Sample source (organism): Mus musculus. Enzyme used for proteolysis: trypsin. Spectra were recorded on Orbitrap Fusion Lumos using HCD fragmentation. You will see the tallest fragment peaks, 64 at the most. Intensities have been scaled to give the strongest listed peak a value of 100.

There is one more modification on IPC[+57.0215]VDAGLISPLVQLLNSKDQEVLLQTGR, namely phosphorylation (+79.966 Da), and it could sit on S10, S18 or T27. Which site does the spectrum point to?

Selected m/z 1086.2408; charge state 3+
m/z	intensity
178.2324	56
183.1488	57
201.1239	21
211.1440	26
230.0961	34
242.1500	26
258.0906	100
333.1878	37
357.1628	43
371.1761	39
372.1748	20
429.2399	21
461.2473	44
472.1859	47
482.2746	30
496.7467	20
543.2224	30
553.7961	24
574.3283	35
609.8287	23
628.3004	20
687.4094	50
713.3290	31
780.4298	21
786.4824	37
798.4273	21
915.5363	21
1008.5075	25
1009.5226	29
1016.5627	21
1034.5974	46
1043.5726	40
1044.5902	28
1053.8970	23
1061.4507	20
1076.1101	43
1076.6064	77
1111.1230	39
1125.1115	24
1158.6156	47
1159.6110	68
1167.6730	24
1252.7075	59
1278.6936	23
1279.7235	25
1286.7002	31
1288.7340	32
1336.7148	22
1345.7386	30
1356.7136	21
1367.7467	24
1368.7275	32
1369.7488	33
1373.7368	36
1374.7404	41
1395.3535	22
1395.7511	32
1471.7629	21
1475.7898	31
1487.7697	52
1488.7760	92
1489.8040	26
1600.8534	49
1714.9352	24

Modification at S10 explains y(19)^2+ at 1076.1101, y(13) at 1487.7697 and y(14) at 1600.8534; modification at S18 does not. Putting the modification on S10 matches y(6) at 687.4094, y(13) at 1487.7697 and y(14) at 1600.8534; putting it on T27 does not. S10 carries the modification: IPC[+57.0215]VDAGLIS[+79.9663]PLVQLLNSKDQEVLLQTGR.

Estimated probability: 99%
Ion assignments:
- 183.1488: a(2)
- 211.1440: b(2)
- 242.1500: int(AGL)
- 333.1878: y(3)
- 371.1761: b(3)
- 461.2473: y(4)
- 472.1859: int(PC[+57.0215]VD)
- 543.2224: int(PC[+57.0215]VDA)
- 574.3283: y(5)
- 687.4094: y(6)
- 713.3290: b(7)
- 786.4824: y(7)
- 915.5363: y(8)
- 1008.5075: b(10)-H3PO4
- 1043.5726: y(9)
- 1076.1101: y(19)^2+
- 1076.6064: y(19)^2+ isotope
- 1158.6156: y(10)
- 1159.6110: y(20)^2+
- 1286.7002: y(11)
- 1336.7148: y(24)^2+
- 1356.7136: y(12)-NH3
- 1373.7368: y(12)
- 1374.7404: y(12) isotope
- 1487.7697: y(13)
- 1488.7760: y(13) isotope
- 1600.8534: y(14)